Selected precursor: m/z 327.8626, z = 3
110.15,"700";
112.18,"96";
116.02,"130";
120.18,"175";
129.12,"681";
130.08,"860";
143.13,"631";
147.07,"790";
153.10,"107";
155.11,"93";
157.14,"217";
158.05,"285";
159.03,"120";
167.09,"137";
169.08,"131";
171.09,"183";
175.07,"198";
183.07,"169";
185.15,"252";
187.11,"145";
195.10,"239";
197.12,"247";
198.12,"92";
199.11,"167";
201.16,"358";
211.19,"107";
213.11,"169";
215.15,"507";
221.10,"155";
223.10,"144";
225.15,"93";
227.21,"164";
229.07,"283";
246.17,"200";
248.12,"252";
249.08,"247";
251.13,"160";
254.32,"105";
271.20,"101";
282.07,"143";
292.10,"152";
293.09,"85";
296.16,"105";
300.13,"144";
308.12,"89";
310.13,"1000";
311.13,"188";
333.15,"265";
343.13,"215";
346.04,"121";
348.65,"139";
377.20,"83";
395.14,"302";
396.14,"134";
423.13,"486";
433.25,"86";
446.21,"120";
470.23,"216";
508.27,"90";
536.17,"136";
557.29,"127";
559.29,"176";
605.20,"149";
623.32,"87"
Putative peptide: IDGHLISVK (confidence 99%)
PTMs: none
Calculated monoisotopic mass: 980.5655 Da
Precursor error: +0.5 ppm
Explained intensity: 36%
Observed mass: 980.566 Da
Residues whose order the peaks leave open: I1-D2
Explained peaks: 147.07 = y1 | 246.17 = y2 | 333.15 = y3 | 446.21 = y4 | 559.29 = y5 | 348.65 = y6++ | 377.20 = y7++ | 229.07 = b2 | 423.13 = b4 | 536.17 = b5 | 129.12 = y1-H2O | 130.08 = y1-NH3 | 201.16 = a2 | 110.15 = immonium H

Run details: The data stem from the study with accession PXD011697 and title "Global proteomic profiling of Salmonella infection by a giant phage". In terms of species, the sample is from Salmonella phage SPN3US. The sample: material: cells; medium: M9CA medium with glucose. Cleavage enzyme: trypsin. Measurements were performed with Orbitrap Fusion Lumos as the instrument. The fragment scans are low resolution (about ±0.5 m/z).